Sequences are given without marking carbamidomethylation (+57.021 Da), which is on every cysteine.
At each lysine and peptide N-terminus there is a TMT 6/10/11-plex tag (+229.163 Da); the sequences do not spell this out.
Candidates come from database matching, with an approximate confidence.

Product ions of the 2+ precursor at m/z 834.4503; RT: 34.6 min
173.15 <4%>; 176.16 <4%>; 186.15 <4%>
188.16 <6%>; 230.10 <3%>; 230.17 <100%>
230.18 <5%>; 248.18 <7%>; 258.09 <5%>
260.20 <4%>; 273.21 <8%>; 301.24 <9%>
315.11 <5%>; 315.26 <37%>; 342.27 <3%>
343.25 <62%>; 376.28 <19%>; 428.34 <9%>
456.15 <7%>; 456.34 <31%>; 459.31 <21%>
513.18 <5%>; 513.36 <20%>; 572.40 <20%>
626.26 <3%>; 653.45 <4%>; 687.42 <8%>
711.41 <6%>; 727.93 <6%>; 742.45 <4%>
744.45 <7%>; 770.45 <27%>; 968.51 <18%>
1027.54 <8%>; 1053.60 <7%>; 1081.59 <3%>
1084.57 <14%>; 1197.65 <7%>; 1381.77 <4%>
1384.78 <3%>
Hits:
1. LLGPCM(+15.99)DIM(+15.99)K, probability 99%
PTMs: oxidation on M6 and oxidation on M9
Elemental formula: C66[13C]8H128N14[15N]2O20S3
Calculated monoisotopic mass: 1666.8862 Da
Precursor mass error: -0.1 ppm
Bond coverage: 4 of 9
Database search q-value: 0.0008
Stretches of unproven order: P4-M9
Assignments:
  230.17 tag ion
  315.11 internal GPC
  315.26 a1
  343.25 b1
  376.28 y1
  428.34 a2
  456.34 b2
  459.31 y2-CH4SO
  513.36 b3
  572.40 y3-CH4SO
  687.42 y4-CH4SO
  968.51 b7-CH4SO
  1081.59 b8-CH4SO

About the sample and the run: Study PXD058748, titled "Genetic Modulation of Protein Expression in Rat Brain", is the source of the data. Organism of origin: Rattus norvegicus. Sample details: material: whole brain. Proteolytic enzyme: trypsin. Spectra from Orbitrap Fusion, fragmentation method HCD.